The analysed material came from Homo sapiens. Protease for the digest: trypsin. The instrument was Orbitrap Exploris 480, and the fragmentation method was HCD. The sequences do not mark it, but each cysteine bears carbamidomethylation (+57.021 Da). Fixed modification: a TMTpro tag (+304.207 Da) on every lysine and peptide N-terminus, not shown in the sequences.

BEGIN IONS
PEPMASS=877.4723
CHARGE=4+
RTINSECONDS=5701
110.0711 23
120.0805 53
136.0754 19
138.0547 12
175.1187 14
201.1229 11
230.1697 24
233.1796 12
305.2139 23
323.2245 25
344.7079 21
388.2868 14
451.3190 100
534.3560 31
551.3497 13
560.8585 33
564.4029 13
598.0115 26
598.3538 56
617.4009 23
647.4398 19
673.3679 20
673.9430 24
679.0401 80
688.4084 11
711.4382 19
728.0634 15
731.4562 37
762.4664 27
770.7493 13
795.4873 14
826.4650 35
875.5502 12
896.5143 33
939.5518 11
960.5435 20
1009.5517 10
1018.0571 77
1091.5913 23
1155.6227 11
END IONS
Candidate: KFVHLLDQSDQDFQEELDLM(+15.99)K
Reliability: almost certain
Close rivals: none in contention
Formula: C138[13C]21H251N31[15N]6O48S
Precursor error: +0.5 ppm
Share of listed intensity explained: 80%
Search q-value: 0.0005
Protein's organism: Homo sapiens
Precursor neutral mass: 3505.860 Da
Residues whose order the peaks leave open: K1-H4, S9-D10
Peaks accounted for: y1 at 451.3190, b12+++ at 679.0401, b12++ at 1018.0571, y2 at 598.3538, immonium F at 120.0805, b7++ at 731.4562, y4 at 826.4650, b10++ at 896.5143, b4++ at 560.8585, y2-CH4SO at 534.3560, y4-CH4SO at 762.4664, b10+++ at 598.0115, b6++ at 673.9430, b5++ at 617.4009, whole tag at 305.2139, b13++ at 1091.5913, immonium H at 110.0711, b11++ at 960.5435, y3 at 711.4382, y3-CH4SO at 647.4398, b13+++ at 728.0634, b8++ at 795.4873, b14+++ at 770.7493, y5-CH4SO at 875.5502, y5 at 939.5518, b14++ at 1155.6227, b12-NH3++ at 1009.5517